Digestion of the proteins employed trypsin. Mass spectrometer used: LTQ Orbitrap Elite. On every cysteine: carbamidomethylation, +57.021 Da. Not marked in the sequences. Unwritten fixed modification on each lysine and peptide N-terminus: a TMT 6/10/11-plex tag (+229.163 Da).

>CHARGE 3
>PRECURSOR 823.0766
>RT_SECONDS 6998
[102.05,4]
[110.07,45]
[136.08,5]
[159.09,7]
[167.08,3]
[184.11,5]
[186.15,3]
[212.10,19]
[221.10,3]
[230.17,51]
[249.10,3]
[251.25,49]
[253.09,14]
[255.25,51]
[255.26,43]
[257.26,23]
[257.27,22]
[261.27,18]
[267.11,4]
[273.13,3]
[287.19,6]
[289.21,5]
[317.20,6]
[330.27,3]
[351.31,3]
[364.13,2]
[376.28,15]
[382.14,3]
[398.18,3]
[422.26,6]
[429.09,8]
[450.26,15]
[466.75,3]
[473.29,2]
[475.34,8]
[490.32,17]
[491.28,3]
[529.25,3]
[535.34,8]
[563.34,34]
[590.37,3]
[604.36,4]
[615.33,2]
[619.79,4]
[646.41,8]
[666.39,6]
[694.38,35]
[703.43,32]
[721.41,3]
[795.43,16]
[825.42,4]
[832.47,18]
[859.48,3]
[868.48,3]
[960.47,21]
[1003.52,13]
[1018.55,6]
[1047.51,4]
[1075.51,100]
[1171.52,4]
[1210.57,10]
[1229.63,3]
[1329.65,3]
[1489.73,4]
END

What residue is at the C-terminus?
Lysine (K)

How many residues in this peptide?
It contains 17 residues.

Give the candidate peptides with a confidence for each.
GYLMEHDYPNWEGGVNK [0.99]

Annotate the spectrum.
imm(E) 102.05, imm(H) 110.07, imm(Y) 136.08, imm(W) 159.09, internal PN-CO 184.11, internal PN 212.10, intact tag 230.17, internal EH-H2O 249.10, internal HD 253.09, internal EH 267.11, b1 287.19, internal EHD-H2O 364.13, y1 376.28, internal EHD 382.14, internal PNW 398.18, a2 422.26, b2 450.26, y2-NH3 473.29, y2 490.32, b7-H2O++ 529.25, a3 535.34, b3 563.34, y9++ 615.33, b8++ 619.79, y4 646.41, a4 666.39, b4 694.38, y5 703.43, y6 832.47, b6 960.47, y7 1018.55, a7 1047.51, b7 1075.51, y11-H2O 1489.73

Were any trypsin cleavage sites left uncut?
It has none.

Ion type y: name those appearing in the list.
y1, y2, y4, y5, y6, y7 and y9.

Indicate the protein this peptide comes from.
Phytanoyl-CoA dioxygenase, peroxisomal (A0A3Q2DMJ9), residues 211 to 227.